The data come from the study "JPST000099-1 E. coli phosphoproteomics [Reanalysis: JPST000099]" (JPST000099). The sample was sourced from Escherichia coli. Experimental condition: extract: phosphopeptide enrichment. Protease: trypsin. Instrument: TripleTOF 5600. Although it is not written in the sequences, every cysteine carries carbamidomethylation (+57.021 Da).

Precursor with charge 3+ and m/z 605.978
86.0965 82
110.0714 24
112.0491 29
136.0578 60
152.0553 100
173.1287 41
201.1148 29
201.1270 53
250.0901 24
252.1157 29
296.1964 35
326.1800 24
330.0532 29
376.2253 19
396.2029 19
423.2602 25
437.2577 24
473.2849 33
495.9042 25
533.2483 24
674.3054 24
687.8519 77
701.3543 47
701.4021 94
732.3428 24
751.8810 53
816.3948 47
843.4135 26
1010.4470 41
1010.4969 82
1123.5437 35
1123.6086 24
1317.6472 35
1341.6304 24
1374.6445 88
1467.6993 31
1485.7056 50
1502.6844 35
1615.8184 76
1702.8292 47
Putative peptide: LSIQGGHLGHDNNGGIAR
ID confidence: good, 90%
Also possible: nothing close
Modified residues: none
Molecular formula: C75H122N28O25
Calculated monoisotopic mass: 1814.9136 Da
Intensity explained: 40%
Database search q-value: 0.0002
Measured neutral mass: 1814.912 Da
Order taken from the database: I3-Q4, G6-H7, L8-H10, D11-N13, G14-R18
Marked peaks: 473.2849 is y5; 816.3948 is y8; 1123.5437 is y11; 1317.6472 is y13; 1374.6445 is y14; 1615.8184 is y16; 1702.8292 is y17; 201.1270 is b2; 1485.7056 is y15-NH3; 843.4135 is y17-NH3^2+; 296.1964 is b3-H2O; 173.1287 is a2; 86.0965 is L/I immonium; 110.0714 is H immonium